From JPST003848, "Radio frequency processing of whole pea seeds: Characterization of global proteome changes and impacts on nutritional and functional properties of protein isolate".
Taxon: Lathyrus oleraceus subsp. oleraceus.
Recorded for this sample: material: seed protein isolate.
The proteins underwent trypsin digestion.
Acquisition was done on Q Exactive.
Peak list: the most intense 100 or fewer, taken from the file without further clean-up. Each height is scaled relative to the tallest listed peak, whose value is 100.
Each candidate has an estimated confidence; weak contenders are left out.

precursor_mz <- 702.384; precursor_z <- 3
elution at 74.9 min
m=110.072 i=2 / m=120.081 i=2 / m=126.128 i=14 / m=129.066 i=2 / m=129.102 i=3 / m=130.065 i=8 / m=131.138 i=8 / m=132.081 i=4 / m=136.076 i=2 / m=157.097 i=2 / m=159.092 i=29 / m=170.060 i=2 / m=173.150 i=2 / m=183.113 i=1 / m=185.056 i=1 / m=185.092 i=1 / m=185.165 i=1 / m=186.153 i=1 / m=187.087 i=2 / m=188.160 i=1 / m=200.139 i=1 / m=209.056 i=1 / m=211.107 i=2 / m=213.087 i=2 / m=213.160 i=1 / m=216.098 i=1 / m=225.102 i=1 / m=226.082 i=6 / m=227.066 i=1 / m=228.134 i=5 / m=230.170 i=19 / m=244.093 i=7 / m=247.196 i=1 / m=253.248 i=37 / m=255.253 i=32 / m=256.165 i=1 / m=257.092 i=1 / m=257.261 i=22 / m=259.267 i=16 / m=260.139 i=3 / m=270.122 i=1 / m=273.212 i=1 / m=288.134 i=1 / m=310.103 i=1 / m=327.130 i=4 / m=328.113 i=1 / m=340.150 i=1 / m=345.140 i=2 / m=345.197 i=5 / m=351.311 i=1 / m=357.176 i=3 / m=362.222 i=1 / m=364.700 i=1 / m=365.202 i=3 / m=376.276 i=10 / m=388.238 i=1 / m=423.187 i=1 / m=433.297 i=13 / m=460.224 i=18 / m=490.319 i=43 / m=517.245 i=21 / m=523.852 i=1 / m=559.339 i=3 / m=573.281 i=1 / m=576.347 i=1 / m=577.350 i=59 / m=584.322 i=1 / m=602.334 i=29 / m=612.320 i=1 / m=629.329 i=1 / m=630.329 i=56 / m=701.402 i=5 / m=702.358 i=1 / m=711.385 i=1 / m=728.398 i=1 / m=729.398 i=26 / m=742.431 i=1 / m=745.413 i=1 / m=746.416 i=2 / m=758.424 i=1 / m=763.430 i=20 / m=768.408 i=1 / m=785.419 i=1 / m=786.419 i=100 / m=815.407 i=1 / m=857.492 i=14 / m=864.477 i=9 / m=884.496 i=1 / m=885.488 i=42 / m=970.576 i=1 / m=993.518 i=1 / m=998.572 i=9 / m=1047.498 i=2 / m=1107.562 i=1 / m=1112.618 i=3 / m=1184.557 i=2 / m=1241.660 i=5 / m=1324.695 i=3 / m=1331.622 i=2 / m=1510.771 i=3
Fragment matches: 126.128 (tag reporter), 129.102 (internal-VG-CO), 131.138 (tag reporter), 157.097 (internal-VG), 159.092 (imm W), 185.165 (internal-IV-CO), 200.139 (internal-LN-CO), 213.160 (internal-IV), 216.098 (internal-NE-CO), 226.082 (internal-NE-H2O), 228.134 (internal-LN), 230.170 (whole tag), 244.093 (internal-NE), 256.165 (internal-VGV), 260.139 (internal-TW-CO), 270.122 (internal-TW-H2O), 288.134 (internal-TW), 327.130 (internal-NET-H2O), 345.140 (internal-NET), 345.197 (b1), 357.176 (internal-LNE), 376.276 (y1), 433.297 (y2), 460.224 (b2), 490.319 (y3), 517.245 (b3), 559.339 (y4-H2O), 577.350 (y4), 602.334 (a4), 612.320 (b4-H2O), 630.329 (b4), 701.402 (a5), 711.385 (b5-H2O), 729.398 (b5), 745.413 (y5-H2O), 758.424 (a6), 763.430 (y5), 768.408 (b6-H2O), 786.419 (b6), 857.492 (a7), 864.477 (y6), 885.488 (b7), 970.576 (a8), 993.518 (y7), 998.572 (b8), 1107.562 (y8), 1112.618 (b9), 1241.660 (b10), 1324.695 (b11-H2O), 1510.771 (b12-H2O)
Peptide: (+229.16)-DDGIVGVLNETWSGGK(+229.16)
P(correct): 99%
Modifications: a TMT 6/10/11-plex tag on the N-terminus and a TMT 6/10/11-plex tag on K16 | Matched intensity: 78% | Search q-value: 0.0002 | Measured neutral mass: 2104.130 Da | Order not fixed by the main ion series: none
Probable second peptide in the scan: (+229.16)-NNDLEMTHFIEGEYLAEQVEAIK(+229.16)K(+229.16) [z=5] - 573.281 (b3), 815.407 (b5), 1047.498 (b7), 1184.557 (b8), 1331.622 (b9)